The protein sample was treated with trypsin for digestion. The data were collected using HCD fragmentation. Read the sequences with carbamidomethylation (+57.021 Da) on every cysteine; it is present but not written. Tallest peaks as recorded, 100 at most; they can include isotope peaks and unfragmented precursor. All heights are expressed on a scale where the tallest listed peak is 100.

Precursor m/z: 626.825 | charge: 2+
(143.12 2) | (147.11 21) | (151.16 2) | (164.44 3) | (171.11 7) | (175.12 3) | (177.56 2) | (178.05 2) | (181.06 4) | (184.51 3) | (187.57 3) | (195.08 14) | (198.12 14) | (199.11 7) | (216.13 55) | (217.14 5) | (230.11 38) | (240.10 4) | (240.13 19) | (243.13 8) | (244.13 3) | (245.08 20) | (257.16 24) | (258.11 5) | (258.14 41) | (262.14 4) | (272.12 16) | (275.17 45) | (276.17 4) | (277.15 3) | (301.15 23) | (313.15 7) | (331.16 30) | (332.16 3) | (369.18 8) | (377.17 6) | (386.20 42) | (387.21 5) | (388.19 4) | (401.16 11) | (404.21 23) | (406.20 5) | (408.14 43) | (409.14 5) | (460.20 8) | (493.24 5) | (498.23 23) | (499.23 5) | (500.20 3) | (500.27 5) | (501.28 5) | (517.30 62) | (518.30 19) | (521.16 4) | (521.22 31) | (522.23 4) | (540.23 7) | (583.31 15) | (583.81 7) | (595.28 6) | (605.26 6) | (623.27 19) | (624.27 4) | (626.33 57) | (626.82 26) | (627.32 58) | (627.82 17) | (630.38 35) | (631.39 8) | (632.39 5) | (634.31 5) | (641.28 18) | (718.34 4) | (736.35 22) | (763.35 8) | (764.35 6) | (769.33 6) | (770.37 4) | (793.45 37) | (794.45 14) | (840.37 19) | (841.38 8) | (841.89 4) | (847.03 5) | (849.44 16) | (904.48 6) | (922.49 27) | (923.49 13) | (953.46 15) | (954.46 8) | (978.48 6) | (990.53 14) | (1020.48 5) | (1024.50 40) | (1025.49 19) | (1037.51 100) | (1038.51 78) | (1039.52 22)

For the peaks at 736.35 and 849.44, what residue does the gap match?
With a residue mass of 113.08, leucine or isoleucine (L/I) matches the gap of 113.09.

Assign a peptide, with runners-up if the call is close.
1. SKDEYILEQK (confidence 99%)

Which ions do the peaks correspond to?
1037.51 y(8), 1038.51 y(8) M+1, 517.30 y(4), 216.13 b(2), 275.17 y(2), 408.14 internal DEY, 386.20 y(3)-H2O, 258.14 y(2)-NH3, 230.11 internal EQ-CO, 793.45 y(6), 630.38 y(5), 521.22 internal DEYI, 331.16 b(3), 922.49 y(7), 257.16 y(2)-H2O, 404.21 y(3), 1039.52 y(8) M+2, 736.35 b(6), 147.11 y(1), 245.08 internal DE, 623.27 b(5), 518.30 y(4) M+1, 849.44 b(7), 583.31 y(9) 2+, 198.12 b(2)-H2O, 794.45 y(6) M+1, 923.49 y(7) M+1, 243.13 internal LE, 460.20 b(4), 631.39 y(5) M+1, 313.15 b(3)-H2O, 583.81 y(9) 2+ M+1, 199.11 b(2)-NH3, 904.48 y(7)-H2O, 605.26 b(5)-H2O, 978.48 b(8), 387.21 y(3)-H2O M+1, 409.14 internal DEY M+1, 1020.48 y(8)-NH3, 500.27 y(4)-NH3, 632.39 y(5) M+2, 406.20 internal EYI, 217.14 b(2) M+1, 258.11 internal EQ, 240.10 internal EQ-H2O, 718.34 b(6)-H2O, 388.19 internal EYI-H2O, 624.27 b(5) M+1, 522.23 internal DEYI M+1, 276.17 y(2) M+1, 277.15 internal YI, 332.16 b(3) M+1, 244.13 internal KD

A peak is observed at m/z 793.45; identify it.
The identity of the m/z 793.45 peak is y(6): the last 6 residues (YILEQK), charge 1+.